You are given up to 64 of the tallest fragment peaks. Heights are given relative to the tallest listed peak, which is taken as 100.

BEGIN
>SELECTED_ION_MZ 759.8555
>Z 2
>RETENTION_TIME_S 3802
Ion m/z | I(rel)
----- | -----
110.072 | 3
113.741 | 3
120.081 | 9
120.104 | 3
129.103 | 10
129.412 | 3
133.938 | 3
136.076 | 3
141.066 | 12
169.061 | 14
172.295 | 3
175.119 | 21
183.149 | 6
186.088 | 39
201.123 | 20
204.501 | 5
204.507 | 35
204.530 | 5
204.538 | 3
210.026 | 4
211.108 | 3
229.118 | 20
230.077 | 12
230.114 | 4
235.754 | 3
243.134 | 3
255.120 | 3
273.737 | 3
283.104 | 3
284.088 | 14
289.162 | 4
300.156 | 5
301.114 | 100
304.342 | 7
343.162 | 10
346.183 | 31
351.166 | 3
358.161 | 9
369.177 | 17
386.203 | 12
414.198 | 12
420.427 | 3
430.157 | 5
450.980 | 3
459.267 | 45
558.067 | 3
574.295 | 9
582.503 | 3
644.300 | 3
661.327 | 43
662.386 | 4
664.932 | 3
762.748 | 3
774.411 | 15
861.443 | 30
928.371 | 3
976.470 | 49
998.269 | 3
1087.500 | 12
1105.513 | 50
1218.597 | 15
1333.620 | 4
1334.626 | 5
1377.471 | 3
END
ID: ANDLEDSISDIGNR (0.99)
Precursor mass error: +0.4 ppm
Explained intensity: 76%
Backbone bonds with an ion: 12 of 13
Measured neutral mass: 1517.696 Da
Order not shown by the fragments: A1-N2
Identified fragments: 301.114 b3; 1105.513 y10; 976.470 y9; 459.267 y4; 661.327 y6; 186.088 b2; 346.183 y3; 861.443 y8; 175.119 y1; 201.123 internal-SI; 229.118 internal-DL; 1218.597 y11; 774.411 y7; 169.061 b2-NH3; 284.088 b3-NH3; 386.203 a4; 414.198 b4; 230.077 internal-ND; 1087.500 y10-H2O; 343.162 internal-NDL; 574.295 y5; 358.161 internal-DLE; 1334.626 y12 M+1; 289.162 y2; 1333.620 y12; 283.104 b3-H2O; 644.300 y6-NH3; 243.134 internal-LE

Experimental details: Protein digestion was performed with trypsin. MS used: Q Exactive.